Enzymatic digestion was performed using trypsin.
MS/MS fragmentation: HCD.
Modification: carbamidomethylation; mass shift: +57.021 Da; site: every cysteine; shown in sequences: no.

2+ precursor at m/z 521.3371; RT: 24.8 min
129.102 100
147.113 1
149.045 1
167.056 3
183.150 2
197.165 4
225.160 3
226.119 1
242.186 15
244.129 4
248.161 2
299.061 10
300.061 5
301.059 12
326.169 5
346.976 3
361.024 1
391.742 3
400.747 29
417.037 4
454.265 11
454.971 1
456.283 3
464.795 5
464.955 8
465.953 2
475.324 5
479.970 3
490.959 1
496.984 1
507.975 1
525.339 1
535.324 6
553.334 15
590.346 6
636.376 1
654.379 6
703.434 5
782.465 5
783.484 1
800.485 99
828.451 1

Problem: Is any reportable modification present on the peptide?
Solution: No, nothing to report.

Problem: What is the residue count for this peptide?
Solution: Length: 9 residues.

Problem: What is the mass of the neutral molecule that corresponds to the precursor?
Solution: 1040.660 Da, i.e. (m/z − 1.00728) × 2.

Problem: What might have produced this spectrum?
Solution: LKPLDKVTK
Est. probability: 99%

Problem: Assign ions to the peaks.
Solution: {"y1-H2O": 129.102, "y1": 147.113, "b2-NH3": 225.160, "b2": 242.186, "internal DK": 244.129, "y2": 248.161, "internal PLD": 326.169, "y7-H2O++": 391.742, "y7++": 400.747, "internal KPLD": 454.265, "y8-NH3++": 456.283, "y8++": 464.795, "y4": 475.324, "internal PLDKV": 553.334, "y5": 590.346, "internal PLDKVT": 654.379, "y6": 703.434, "y7": 800.485}

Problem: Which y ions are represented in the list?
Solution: y1, y2, y4, y5, y6, y7 and y8.

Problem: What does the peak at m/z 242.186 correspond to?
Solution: The peak at m/z 242.186 is the ion b2, which here means the first 2 residues (LK), charge 1+.